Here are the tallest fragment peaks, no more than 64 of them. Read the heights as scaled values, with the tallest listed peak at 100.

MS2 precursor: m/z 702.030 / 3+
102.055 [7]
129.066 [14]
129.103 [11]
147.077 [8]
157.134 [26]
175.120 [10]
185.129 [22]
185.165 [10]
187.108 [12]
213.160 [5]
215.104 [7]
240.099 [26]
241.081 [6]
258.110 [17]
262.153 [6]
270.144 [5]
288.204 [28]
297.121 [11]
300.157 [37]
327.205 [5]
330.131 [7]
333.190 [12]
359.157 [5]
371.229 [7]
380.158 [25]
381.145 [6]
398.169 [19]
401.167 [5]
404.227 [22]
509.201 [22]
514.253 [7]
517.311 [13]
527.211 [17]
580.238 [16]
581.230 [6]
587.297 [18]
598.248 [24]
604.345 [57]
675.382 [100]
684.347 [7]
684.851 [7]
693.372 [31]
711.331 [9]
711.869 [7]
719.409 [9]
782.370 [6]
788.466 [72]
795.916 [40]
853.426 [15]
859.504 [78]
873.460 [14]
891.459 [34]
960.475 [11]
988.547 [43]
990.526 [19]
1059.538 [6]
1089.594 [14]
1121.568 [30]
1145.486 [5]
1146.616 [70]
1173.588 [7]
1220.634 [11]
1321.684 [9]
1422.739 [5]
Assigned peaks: 157.134 [a2] | 175.120 [y1] | 185.129 [b2] | 270.144 [internal-PAT] | 288.204 [y2] | 300.157 [b3] | 330.131 [internal-DVD] | 359.157 [internal-VGDS] | 401.167 [internal-ADVD] | 514.253 [b5] | 711.869 [y13²⁺] | 719.409 [y6] | 795.916 [y15²⁺] | 853.426 [y16²⁺] | 891.459 [y8] | 960.475 [y18²⁺] | 990.526 [y9] | 1121.568 [y10] | 1220.634 [y11] | 1321.684 [y12] | 1422.739 [y13]
Top candidate: LADVDPATTVMVGDSKTDLR
Assignment confidence: secure, 99%
Close rivals: -
Mods: none; Formula: C88H150N24O33S; Calculated monoisotopic mass: 2103.0518 Da; Backbone bonds with an ion: 13 of 19; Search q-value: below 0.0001; Order not shown by the fragments: L1-A2, P6-A7, G13-D14, S15-D18

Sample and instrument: Species listed for the study: Nitratidesulfovibrio vulgaris str. Hildenborough and Methanococcus maripaludis S2. The digesting enzyme was trypsin. Which instrument and fragmentation? Orbitrap Exploris 480 and HCD.